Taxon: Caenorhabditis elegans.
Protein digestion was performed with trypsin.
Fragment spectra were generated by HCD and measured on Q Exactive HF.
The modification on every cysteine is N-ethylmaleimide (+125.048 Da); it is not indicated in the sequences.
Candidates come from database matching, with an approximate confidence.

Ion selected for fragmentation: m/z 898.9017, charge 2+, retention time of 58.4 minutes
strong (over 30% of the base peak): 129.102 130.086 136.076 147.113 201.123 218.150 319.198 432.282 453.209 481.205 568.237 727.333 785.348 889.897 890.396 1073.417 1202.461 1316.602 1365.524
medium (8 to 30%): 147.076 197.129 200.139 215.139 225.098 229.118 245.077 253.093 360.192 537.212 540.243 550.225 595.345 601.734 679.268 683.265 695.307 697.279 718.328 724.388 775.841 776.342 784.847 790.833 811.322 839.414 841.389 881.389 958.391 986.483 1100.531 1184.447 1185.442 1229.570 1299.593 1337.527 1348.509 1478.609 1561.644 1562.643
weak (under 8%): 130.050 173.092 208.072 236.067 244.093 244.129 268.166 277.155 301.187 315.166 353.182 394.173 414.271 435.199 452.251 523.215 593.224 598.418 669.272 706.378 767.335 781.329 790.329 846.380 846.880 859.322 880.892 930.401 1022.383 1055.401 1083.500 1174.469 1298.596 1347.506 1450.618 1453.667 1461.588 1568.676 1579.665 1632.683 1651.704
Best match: DLDHSENFDEYLTAK
Confidence: confident
Modified residues: none
Calculated monoisotopic mass: 1795.7901 Da
Precursor error: -0.7 ppm
Intensity explained: 92%
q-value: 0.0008
Neutral mass: 1795.789 Da
Termini: one end was not made by the enzyme
Order not fixed by the main ion series: none
Fragment annotation: {"y3": 319.20, "imm(Y)": 136.08, "y11": 1316.60, "b10": 1202.46, "precursor-NH3++": 890.40, "y2": 218.15, "y12++": 727.33, "b4": 481.21, "y1": 147.11, "b11": 1365.52, "y1-H2O": 129.10, "a4": 453.21, "precursor-H2O++": 889.90, "y4": 432.28, "b9": 1073.42, "a2": 201.12, "b5": 568.24, "y1-NH3": 130.09, "y13++ isotope": 785.35, "y13++": 784.85, "int HS": 225.10, "y5": 595.35, "y10": 1229.57, "y6": 724.39, "y9": 1100.53, "b12": 1478.61, "b6": 697.28, "int DH": 253.09, "b8": 958.39, "b7": 811.32, "y12-H2O++": 718.33, "y8": 986.48, "b10++": 601.73, "y7": 839.41, "b2": 229.12, "b6-H2O": 679.27, "y13-H2O++ isotope": 776.34, "y2-H2O": 200.14, "a11": 1337.53, "y13-H2O++": 775.84, "b10-NH3": 1185.44, "b13-H2O isotope": 1562.64, "int LT": 215.14, "y14++": 841.39, "b11-H2O isotope": 1348.51, "b13-H2O": 1561.64, "b9++": 537.21, "b10-H2O": 1184.45, "a5": 540.24, "int LT-H2O": 197.13, "b5-H2O": 550.23, "b13++ isotope": 790.83, "b11++": 683.27, "y11-H2O isotope": 1299.59, "int DE": 245.08, "b13": 1579.67, "y4-H2O": 414.27, "y12": 1453.67, "b11-H2O": 1347.51, "b13++": 790.33, "b9-H2O": 1055.40, "b12-NH3": 1461.59, "b10-NH3++": 593.22, "b13-H2O++": 781.33, "y13": 1568.68, "a8": 930.40, "y11-H2O": 1298.60, "y6-H2O": 706.38, "y9-NH3": 1083.50, "y3-H2O": 301.19, "int EN": 244.09, "b14-H2O": 1632.68, "int YL": 277.16, "int TA": 173.09, "a10": 1174.47, "a12": 1450.62}